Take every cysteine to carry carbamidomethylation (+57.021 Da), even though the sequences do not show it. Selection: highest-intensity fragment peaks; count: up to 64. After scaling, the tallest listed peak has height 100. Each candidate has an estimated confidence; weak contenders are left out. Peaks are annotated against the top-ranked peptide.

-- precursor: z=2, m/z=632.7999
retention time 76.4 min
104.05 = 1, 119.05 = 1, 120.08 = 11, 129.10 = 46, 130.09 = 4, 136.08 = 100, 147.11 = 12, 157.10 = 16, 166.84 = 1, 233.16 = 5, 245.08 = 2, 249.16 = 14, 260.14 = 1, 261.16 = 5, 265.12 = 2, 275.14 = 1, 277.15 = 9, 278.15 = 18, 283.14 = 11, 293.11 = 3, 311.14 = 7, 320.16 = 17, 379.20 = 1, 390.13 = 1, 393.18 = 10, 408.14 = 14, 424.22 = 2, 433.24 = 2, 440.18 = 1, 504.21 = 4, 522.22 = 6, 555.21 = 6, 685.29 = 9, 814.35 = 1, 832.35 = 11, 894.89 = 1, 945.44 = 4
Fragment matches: y1+ +K at 147.11; y2+ +M at 278.15; y3+ +D at 393.18; y4+ +E at 522.22; y5+ +Y at 685.29; y6+ +F at 832.35; y7+ +L at 945.44; b1+ +[Carbamyl]-L at 157.10; b2+ +Y at 320.16; b3+ +L at 433.24; y1-NH3+ at 130.09; y2-H2O+ at 260.14; y4-H2O+ at 504.21; y6-H2O+ at 814.35; a1+ at 129.10; internal LF-CO at 233.16; internal ED at 245.08; internal YL-CO at 249.16; internal LF at 261.16; internal YE-CO at 265.12; internal YL at 277.15; internal FY-CO at 283.14; internal YE at 293.11; internal FY at 311.14; internal YED-H2O at 390.13; internal YED at 408.14; internal YLF at 424.22; internal FYE at 440.18; internal FYED at 555.21; imm(M) at 104.05; imm(F) at 120.08; imm(Y) at 136.08
Plausible peptides: {"[Carbamyl]-LYLFYEDMK": "99%"}
Molecular formula: C60H85N11O17S; Monoisotopic mass: 1263.5846 Da; Share of listed intensity explained: 98%; Bonds covered: 8 of 8; Precursor neutral mass: 1263.585 Da; Order not shown by the fragments: none

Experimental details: Sampled organism(s): Homo sapiens. Experimental condition: clinical group: histologically normal; time: adult; material: monocytes; extract: basic reversed-phase peptide fractionation; method: basic reversed-phase fractionation, LTQ Orbitrap Velos; fraction: 17. The fragmentation method was HCD.